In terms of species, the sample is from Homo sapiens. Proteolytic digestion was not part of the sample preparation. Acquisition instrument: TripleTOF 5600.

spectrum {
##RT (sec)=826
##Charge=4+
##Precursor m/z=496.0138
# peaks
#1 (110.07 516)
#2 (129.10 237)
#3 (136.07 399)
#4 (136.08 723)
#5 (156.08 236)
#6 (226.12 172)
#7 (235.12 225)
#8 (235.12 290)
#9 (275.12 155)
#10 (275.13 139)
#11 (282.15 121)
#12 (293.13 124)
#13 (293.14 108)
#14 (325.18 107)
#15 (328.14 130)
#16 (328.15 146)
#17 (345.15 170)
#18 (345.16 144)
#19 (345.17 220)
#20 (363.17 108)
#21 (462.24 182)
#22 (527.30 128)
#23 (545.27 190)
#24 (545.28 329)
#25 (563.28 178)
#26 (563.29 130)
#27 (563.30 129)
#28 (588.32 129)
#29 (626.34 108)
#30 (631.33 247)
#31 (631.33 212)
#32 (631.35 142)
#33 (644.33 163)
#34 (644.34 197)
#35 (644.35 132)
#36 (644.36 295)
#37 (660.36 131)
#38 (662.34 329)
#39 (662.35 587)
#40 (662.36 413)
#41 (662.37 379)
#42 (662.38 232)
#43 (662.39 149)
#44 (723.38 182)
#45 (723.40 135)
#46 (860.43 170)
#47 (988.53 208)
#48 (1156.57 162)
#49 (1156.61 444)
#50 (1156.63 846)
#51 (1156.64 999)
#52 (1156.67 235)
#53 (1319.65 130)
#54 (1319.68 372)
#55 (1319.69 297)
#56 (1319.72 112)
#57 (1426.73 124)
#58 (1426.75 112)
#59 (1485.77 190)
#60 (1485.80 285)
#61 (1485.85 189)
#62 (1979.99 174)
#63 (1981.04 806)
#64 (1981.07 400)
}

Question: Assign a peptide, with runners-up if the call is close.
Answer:
1. HPQVTVYPAKTQPLQHH [very high]

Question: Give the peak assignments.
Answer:
mz,ion
110.07,imm(H)
156.08,y1
235.12,b2
275.13,y2-H2O
282.15,b5++
293.14,y2
325.18,internal PQV
345.17,b3-H2O
363.17,b3
462.24,b4
545.28,b5-H2O
563.30,b5
631.33,y5
644.35,b6-H2O
660.36,y11++
662.36,b6
860.43,y7
988.53,y8
1156.63,y10
1319.69,y11
1981.04,prec

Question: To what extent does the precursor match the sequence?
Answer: The computed m/z is 496.0155; the error is therefore -3.5 ppm.

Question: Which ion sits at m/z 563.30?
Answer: The signal at m/z 563.30 corresponds to b5, namely the first 5 residues (HPQVT), charge 1+.

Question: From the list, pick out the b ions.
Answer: b2, b3, b4, b5 and b6.

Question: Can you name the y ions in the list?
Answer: y1, y2, y5, y7, y8, y10 and y11.